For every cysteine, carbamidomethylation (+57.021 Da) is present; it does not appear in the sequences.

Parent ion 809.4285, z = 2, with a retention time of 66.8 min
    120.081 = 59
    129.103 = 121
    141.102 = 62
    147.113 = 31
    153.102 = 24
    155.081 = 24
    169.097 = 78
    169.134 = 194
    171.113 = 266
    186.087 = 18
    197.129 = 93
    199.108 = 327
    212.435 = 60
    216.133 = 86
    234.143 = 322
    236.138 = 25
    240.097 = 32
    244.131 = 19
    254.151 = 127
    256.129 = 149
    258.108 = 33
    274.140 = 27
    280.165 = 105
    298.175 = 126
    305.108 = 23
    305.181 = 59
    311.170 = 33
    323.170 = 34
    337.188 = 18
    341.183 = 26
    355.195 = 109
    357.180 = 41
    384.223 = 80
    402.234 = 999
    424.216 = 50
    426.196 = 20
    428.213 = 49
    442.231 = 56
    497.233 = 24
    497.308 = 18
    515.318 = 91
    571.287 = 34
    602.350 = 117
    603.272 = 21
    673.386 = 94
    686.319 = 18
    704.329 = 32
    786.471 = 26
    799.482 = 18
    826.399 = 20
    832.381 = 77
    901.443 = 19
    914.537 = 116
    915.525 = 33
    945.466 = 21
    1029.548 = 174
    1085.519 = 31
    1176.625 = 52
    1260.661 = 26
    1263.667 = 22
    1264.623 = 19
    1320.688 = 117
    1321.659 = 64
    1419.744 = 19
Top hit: TPVGSFN(+0.98)GALASLPASK (almost certain, 99%)
Monoisotopic mass: 1616.8410 Da
Intensity explained: 87%
Cleavages seen: 14 of 16
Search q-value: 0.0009
Order not fixed by the main ion series: T1-P2, G8-A9
Fragment assignments: 120.08 (imm F), 129.10 (y1-H2O), 141.10 (int(PA-CO)), 147.11 (y1), 169.10 (int(PA)), 169.13 (int(PV-CO)), 171.11 (a2), 197.13 (int(PV)), 199.11 (b2), 216.13 (y2-H2O), 234.14 (y2), 244.13 (int(VGS)), 254.15 (int(PVG)), 256.13 (int(PAS)), 280.17 (b3-H2O), 298.18 (b3), 305.18 (y3), 337.19 (b4-H2O), 341.18 (int(PVGS)), 355.20 (b4), 384.22 (y4-H2O), 402.23 (y4), 424.22 (b5-H2O), 442.23 (b5), 497.31 (y5-H2O), 515.32 (y5), 571.29 (b6-H2O), 602.35 (y6), 603.27 (int(PVGSFN(+0.98))), 673.39 (y7), 686.32 (b7-H2O), 704.33 (b7), 786.47 (y8), 832.38 (b9), 914.54 (y10), 945.47 (b10), 1029.55 (y11), 1085.52 (b12-H2O), 1176.63 (y12), 1263.67 (y13), 1320.69 (y14), 1419.74 (y15)

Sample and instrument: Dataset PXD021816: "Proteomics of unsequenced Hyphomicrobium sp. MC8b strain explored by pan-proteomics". Species sampled: Hyphomicrobium sp. MC8b. Recorded for this sample: strain: MC8b; material: cells; medium: mineral minimal medium; time: exponential phase; genome: PRJEB40967. Peptides were produced with trypsin as the protease. The peptides were measured on Q Exactive HF.